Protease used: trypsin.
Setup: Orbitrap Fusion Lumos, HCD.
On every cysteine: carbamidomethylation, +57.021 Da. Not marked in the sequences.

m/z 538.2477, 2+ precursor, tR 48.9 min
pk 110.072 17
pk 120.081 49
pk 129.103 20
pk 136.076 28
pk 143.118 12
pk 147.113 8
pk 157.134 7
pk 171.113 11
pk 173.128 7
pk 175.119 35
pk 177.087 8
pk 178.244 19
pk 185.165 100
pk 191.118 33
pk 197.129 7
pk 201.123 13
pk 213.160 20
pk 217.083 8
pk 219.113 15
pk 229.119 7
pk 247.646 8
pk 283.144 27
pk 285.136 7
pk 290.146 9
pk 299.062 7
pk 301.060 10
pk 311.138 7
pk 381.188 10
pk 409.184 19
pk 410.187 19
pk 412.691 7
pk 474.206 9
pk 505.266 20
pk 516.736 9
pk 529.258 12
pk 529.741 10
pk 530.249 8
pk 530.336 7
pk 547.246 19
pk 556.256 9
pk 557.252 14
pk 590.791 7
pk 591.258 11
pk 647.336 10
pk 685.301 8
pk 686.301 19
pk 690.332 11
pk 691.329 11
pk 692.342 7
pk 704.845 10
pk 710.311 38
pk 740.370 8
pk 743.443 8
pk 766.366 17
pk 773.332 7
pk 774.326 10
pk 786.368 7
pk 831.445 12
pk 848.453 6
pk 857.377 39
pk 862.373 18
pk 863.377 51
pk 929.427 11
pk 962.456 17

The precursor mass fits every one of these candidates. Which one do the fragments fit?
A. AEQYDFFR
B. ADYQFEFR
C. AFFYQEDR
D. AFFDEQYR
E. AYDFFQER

Candidate C.

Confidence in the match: 0.99
Explained peaks:
y1 175.119
y2 290.146
y4 547.246
y5 710.311
y6 857.377
b2 219.113
a2 191.118
immonium F 120.081
immonium Y 136.076